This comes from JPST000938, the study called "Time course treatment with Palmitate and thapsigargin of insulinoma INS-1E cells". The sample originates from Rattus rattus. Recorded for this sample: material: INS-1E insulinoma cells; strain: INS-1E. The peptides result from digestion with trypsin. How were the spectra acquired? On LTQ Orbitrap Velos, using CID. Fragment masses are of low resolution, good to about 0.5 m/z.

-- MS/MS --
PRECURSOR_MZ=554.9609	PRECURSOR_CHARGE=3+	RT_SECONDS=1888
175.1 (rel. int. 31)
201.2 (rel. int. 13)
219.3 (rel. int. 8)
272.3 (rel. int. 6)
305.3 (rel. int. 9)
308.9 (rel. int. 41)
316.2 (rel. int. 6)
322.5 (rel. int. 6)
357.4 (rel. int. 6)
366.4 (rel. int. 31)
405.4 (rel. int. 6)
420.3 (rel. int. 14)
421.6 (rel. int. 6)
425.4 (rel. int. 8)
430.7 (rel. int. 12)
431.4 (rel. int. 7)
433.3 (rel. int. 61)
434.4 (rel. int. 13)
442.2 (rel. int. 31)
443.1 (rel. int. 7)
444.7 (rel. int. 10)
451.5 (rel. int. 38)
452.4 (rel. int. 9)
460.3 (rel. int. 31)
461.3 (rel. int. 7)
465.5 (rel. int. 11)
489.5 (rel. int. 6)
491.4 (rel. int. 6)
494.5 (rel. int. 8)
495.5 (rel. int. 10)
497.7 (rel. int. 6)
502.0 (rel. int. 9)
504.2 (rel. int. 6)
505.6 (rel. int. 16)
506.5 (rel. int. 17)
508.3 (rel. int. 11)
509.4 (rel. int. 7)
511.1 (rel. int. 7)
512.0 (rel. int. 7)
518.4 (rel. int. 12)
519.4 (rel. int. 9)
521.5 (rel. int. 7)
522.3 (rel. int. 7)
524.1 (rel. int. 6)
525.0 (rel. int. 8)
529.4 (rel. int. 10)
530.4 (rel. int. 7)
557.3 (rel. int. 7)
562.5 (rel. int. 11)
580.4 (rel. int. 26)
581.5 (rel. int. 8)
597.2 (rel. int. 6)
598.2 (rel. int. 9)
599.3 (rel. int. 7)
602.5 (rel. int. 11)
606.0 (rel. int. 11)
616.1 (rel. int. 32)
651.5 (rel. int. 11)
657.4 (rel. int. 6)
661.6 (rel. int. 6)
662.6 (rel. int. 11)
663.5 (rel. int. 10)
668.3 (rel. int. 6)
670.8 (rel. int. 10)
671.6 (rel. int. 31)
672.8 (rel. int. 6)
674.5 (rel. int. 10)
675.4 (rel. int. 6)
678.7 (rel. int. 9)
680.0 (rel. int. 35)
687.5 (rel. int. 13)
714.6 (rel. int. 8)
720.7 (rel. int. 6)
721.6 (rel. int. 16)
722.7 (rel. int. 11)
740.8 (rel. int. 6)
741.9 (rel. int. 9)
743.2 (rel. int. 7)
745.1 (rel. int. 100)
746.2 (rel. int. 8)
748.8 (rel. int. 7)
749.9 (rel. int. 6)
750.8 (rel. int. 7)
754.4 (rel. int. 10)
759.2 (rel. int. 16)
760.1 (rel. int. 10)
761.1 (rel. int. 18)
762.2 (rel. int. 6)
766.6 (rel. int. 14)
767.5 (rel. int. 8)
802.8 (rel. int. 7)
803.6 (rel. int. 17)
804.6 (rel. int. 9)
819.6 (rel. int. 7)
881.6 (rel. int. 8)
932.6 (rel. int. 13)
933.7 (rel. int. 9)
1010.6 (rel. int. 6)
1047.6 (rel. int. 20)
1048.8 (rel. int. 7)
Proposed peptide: [+304.2054]-QLQEEDRGIDR [secure]
Modifications: an iTRAQ 8-plex tag on the N-terminus
Molecular formula: C61[13C]7H115N22[15N]O25
Error: -1.9 ppm
Intensity explained: 40%
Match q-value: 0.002
Observed mass: 1661.861 Da
Stretches of unproven order: L2-Q3, G8-I9
What each peak is:
- y1, 175.1
- y4, 460.3
- y5++, 308.9
- y6++, 366.4
- y7++, 430.7
- y8++, 495.5
- y10++, 616.1
- b1, 433.3
- b3, 674.5
- b4, 803.6
- b5, 932.6
- b6, 1047.6
- b7++, 602.5
- b9++, 687.5
- b10++, 745.1
- b2-NH3, 529.4
- b3-NH3, 657.4
- a2, 518.4
- b1 M+1, 434.4
- y4 M+1, 461.3
- b3 M+1, 675.4
- b4 M+1, 804.6
- b5 M+1, 933.7
- b6 M+1, 1048.8